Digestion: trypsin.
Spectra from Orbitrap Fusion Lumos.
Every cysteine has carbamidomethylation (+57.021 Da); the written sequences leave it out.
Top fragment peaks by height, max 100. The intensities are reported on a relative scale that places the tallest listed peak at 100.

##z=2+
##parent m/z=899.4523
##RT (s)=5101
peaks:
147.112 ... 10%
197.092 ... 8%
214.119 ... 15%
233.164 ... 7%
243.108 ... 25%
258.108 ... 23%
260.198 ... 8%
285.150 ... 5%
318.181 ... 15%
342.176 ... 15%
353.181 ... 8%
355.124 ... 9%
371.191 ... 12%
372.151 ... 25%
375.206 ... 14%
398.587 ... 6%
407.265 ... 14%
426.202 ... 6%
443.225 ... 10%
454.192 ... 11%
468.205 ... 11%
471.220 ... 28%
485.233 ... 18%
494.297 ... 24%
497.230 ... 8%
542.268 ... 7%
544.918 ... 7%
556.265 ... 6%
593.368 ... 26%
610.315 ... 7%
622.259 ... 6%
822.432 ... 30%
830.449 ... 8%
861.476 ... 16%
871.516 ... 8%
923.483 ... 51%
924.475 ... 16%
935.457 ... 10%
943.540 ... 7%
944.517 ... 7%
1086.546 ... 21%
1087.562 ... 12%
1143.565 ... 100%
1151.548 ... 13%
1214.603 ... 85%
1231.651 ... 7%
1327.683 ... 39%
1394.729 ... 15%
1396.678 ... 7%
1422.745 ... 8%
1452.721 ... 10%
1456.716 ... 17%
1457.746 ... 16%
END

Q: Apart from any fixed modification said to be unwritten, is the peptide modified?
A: No, none to report.

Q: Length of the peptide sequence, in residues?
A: 17 residues long.

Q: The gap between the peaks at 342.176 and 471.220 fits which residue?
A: It works out to 129.044, which fits glutamate (E) (residue mass 129.043).

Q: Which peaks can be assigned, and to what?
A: y1 147.11, y2 260.20, y3 407.27, y4 494.30, y5 593.37, y8 822.43, y9 923.48, y10 1086.55, y11 1143.57, y12 1214.60, y13 1327.68, y14 1456.72, b2 214.12, b3 342.18, b4 471.22, b2-NH3 197.09, b4-NH3 454.19, a4 443.23, int(NQ) 243.11, int(QE) 258.11, int(QEL-H2O) 353.18, int(QEL) 371.19, int(NQE) 372.15, int(NQEL) 485.23

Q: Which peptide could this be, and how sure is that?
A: VNQELAGYTGGDVSFIK
Estimated confidence: 99%
Close rivals: none found

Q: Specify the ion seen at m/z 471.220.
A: m/z 471.220: b4, the first 4 residues (VNQE), charge 1+.

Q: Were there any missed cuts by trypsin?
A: No missed sites.

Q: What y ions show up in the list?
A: y1, y2, y3, y4, y5, y8, y9, y10, y11, y12, y13 and y14.

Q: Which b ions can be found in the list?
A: b2, b3 and b4.